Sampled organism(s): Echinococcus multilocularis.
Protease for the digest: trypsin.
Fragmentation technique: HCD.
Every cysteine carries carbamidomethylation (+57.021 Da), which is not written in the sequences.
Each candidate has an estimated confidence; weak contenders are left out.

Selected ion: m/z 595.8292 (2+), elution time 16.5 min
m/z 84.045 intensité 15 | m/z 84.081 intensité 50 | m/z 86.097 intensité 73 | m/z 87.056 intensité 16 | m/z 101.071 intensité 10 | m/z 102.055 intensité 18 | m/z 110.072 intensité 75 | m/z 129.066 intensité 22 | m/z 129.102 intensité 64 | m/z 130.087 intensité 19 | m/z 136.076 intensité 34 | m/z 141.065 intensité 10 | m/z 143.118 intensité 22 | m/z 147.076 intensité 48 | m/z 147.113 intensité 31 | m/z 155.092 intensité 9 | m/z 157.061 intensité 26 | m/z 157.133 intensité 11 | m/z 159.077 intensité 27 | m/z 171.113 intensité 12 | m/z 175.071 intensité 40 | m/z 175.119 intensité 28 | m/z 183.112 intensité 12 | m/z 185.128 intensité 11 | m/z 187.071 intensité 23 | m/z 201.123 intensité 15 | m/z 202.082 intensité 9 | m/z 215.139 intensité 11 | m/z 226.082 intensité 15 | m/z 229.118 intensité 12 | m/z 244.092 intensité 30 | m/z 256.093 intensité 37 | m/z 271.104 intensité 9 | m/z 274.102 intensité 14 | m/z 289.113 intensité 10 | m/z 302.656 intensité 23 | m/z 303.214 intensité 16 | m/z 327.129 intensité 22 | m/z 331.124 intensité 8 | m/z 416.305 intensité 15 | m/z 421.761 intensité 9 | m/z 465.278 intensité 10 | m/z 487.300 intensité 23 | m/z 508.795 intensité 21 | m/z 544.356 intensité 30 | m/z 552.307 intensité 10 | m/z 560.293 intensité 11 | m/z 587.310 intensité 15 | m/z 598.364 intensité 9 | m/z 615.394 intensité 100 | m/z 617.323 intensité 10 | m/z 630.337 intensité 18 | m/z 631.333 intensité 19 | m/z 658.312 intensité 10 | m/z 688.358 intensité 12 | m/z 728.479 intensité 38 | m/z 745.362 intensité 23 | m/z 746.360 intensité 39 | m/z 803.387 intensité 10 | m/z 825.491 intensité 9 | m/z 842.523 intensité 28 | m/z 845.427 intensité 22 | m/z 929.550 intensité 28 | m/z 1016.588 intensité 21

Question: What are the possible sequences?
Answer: SSSSNLAQLRK
How sure: confident, 99%

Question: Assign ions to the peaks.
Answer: y1+ 147.11; y2+ 303.21; y4+ 544.36; y5+ 615.39; y6+ 728.48; y7+ 842.52; y7++ 421.76; y8+ 929.55; y8++ 465.28; y9+ 1016.59; y9++ 508.80; y10++ 552.31; b2+ 175.07; y1-H2O+ 129.10; y1-NH3+ 130.09; y5-NH3+ 598.36; y7-NH3+ 825.49; b2-H2O+ 157.06; b3-H2O+ 244.09; b4-H2O+ 331.12; a2+ 147.08; precursor-NH3++ 587.31; internal LA-CO 157.13; internal LA 185.13; internal SN 202.08; internal SSN-H2O 271.10; internal SSN 289.11; imm Q-NH3 84.05; imm K-NH3 84.08; imm L/I 86.10; imm N 87.06; imm Q 101.07

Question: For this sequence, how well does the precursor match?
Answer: Error in ppm: +2.0 (calculated m/z 595.8280).

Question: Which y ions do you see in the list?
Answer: y1, y2, y4, y5, y6, y7, y8, y9 and y10.